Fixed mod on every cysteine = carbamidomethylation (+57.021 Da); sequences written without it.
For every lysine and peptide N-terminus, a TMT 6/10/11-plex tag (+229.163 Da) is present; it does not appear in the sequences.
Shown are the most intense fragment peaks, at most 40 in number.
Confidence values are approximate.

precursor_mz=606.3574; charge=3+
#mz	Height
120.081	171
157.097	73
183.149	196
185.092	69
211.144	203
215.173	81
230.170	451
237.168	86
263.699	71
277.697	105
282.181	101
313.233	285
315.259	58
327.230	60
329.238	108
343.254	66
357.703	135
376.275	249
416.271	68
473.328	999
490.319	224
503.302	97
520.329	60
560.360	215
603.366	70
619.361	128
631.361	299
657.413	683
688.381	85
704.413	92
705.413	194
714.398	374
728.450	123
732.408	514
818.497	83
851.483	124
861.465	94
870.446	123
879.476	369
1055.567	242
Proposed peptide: VSSQTFPLAPSPK
Est. probability: 0.99
Order not fixed by the main ion series: P7-L8
Explained peaks: 376.28 -> y1, 473.33 -> y2, 237.17 -> y2^2, 560.36 -> y3, 657.41 -> y4, 728.45 -> y5, 329.24 -> b1, 416.27 -> b2, 503.30 -> b3, 631.36 -> b4, 732.41 -> b5, 879.48 -> b6, 714.40 -> b5-H2O, 861.47 -> b6-H2O, 603.37 -> a4, 704.41 -> a5, 851.48 -> a6, 157.10 -> internal PS-CO, 183.15 -> internal PL-CO, 185.09 -> internal PS, 211.14 -> internal PL, 282.18 -> internal PLA, 120.08 -> imm. F, 230.17 -> intact tag

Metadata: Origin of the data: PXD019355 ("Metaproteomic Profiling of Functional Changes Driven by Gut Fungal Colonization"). The sample was sourced from Mus musculus. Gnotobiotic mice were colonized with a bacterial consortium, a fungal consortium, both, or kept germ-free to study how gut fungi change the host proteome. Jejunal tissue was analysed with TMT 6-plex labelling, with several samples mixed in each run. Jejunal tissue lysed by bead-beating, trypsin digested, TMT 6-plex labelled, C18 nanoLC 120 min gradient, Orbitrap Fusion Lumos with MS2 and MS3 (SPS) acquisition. Conditions of this sample: material: jejunal tissue. Enzyme: trypsin. Instrument and fragmentation method: Orbitrap Fusion Lumos, HCD.